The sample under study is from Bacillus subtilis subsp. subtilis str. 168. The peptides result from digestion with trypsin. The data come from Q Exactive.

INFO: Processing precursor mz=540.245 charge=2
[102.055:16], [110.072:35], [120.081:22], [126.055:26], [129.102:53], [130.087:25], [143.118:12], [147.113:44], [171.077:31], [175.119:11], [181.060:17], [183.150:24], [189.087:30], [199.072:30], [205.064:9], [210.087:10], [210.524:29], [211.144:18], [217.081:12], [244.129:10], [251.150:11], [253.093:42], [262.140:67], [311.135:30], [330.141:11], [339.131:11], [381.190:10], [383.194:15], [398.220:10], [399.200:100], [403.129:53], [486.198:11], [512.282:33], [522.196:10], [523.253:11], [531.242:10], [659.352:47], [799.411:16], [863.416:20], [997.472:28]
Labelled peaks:
- a1, 102.055
- imm(H), 110.072
- imm(F), 120.081
- y1-H2O, 129.102
- y1-NH3, 130.087
- y1, 147.113
- a2, 189.087
- b2-H2O, 199.072
- GM[+15.9949] internal, 205.064
- b2, 217.081
- y2-H2O, 244.129
- LH internal, 251.150
- HD internal, 253.093
- y2, 262.140
- y3-H2O, 381.190
- FLH internal, 398.220
- y3, 399.200
- b4-H2O, 403.129
- y4, 512.282
- parent-H2O^2+, 531.242
- y5, 659.352
- y7-CH4SO, 799.411
- y7, 863.416
Best match: ESGM[+15.9949]FLHDK
Confidence: high
Chemical formula: C46H70N12O16S; Theoretical neutral mass: 1078.4753 Da; Intensity explained: 70%; Cleavages seen: 6 of 8; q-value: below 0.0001; Protein: tRNA hydroxylation protein P2 (trhP2, O32035); Position in protein: 196-204; Species: Bacillus subtilis